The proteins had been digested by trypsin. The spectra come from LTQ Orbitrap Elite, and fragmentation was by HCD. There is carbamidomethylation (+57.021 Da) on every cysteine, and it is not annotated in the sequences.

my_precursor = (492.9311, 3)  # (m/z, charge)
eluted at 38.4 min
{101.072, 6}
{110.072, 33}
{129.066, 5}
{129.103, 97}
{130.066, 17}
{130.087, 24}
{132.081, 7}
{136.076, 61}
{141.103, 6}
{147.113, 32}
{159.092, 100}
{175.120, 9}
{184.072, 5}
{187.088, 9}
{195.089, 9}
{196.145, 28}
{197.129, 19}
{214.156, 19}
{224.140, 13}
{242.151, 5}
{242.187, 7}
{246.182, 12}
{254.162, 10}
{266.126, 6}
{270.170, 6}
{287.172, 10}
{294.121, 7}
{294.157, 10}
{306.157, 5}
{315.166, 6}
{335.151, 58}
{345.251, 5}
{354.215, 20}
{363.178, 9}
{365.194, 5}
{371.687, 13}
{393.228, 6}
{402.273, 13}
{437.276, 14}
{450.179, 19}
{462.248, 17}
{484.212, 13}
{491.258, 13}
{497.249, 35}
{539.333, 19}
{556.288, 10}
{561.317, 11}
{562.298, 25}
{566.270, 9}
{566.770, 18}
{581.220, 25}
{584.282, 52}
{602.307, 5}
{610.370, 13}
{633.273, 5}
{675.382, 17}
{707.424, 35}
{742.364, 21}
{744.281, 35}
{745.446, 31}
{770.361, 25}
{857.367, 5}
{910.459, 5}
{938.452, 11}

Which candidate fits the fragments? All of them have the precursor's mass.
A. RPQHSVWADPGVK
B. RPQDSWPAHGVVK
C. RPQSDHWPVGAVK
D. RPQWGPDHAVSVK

B fits best. b and y ions that find a matching peak: 3 for A, 15 for B, 4 for C and 3 for D.

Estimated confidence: high
Assigned peaks: y1+ = 147.113, y2+ = 246.182, y3+ = 345.251, y4+ = 402.273, y5+ = 539.333, y5++ = 270.170, y6+ = 610.370, y7+ = 707.424, y7++ = 354.215, b2+ = 254.162, b4+ = 497.249, b5+ = 584.282, b6+ = 770.361, b8+ = 938.452, b10++ = 566.770, y1-H2O+ = 129.103, y1-NH3+ = 130.087, b3-NH3+ = 365.194, b5-H2O+ = 566.270, a5+ = 556.288, a6+ = 742.364, a8+ = 910.459, internal AHG = 266.126, internal HGV = 294.157, internal PAH = 306.157, internal PAHG = 363.178, internal HGVV = 393.228, internal PAHGV = 462.248, internal PAHGVV = 561.317, immonium Q = 101.072, immonium H = 110.072, immonium W = 159.092
Likely interfering peptide: QLYMDCR/2 at m/z 493.22, with y1+ = 175.120, b2+ = 242.151, y2+ = 335.151, y3+ = 450.179, y4+ = 581.220, y5+ = 744.281, y6+ = 857.367